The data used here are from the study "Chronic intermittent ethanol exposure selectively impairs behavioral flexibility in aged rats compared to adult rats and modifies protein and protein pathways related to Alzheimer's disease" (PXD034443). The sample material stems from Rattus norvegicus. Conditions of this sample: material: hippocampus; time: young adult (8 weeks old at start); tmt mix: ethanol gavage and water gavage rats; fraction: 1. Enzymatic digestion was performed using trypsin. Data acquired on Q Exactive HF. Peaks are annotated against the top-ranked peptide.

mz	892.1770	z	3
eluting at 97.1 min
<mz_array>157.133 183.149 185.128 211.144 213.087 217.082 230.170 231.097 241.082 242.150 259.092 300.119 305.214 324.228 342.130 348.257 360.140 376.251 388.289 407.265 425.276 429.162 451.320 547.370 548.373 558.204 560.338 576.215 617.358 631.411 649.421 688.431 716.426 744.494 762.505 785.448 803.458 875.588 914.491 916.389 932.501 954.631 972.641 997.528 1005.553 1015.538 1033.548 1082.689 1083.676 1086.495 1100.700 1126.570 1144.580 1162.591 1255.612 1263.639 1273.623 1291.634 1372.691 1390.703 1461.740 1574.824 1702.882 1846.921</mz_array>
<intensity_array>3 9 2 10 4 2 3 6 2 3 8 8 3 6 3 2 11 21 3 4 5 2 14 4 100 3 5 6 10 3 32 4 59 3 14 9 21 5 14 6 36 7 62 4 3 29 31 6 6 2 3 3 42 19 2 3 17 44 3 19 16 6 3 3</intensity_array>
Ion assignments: 157.133 int. AL-CO | 183.149 int. PL-CO | 185.128 int. AL | 211.144 int. PL | 213.087 int. ET-H2O | 217.082 int. SE | 231.097 int. ET | 241.082 int. EE-H2O | 242.150 int. LQ | 259.092 int. EE | 305.214 whole tag | 324.228 int. PLL | 342.130 int. ETE-H2O | 348.257 a(1) | 360.140 int. ETE | 376.251 b(1) | 425.276 int. PLLT | 451.320 y(1) | 548.373 y(2) | 560.338 b(3) | 617.358 b(4) | 631.411 y(3)-H2O | 649.421 y(3) | 688.431 a(5) | 716.426 b(5) | 744.494 y(4)-H2O | 762.505 y(4) | 785.448 b(6)-H2O | 803.458 b(6) | 875.588 y(5) | 914.491 b(7)-H2O | 932.501 b(7) | 954.631 y(6)-H2O | 972.641 y(6) | 1005.553 a(8) | 1015.538 b(8)-H2O | 1033.548 b(8) | 1082.689 y(7)-H2O | 1083.676 y(7)-NH3 | 1100.700 y(7) | 1144.580 b(9)-H2O | 1162.591 b(9) | 1263.639 a(10) | 1273.623 b(10)-H2O | 1291.634 b(10) | 1372.691 b(11)-H2O | 1390.703 b(11) | 1461.740 b(12) | 1574.824 b(13) | 1702.882 b(14)
Likeliest peptide: [TMTpro]-APSGVSETEEVALQPLLTPK[TMTpro] (99%)
Modifications: a TMTpro tag on the N-terminus and a TMTpro tag on K20; Calculated mass: 2673.5086 Da; Share of listed intensity explained: 93%; Backbone bonds with an ion: 18 of 19; Protein: Palmitoyltransferase ZDHHC5 (Zdhhc5, Q2THW7); Residues: 642-661; Species: Rattus norvegicus; Stretches of unproven order: P2-S3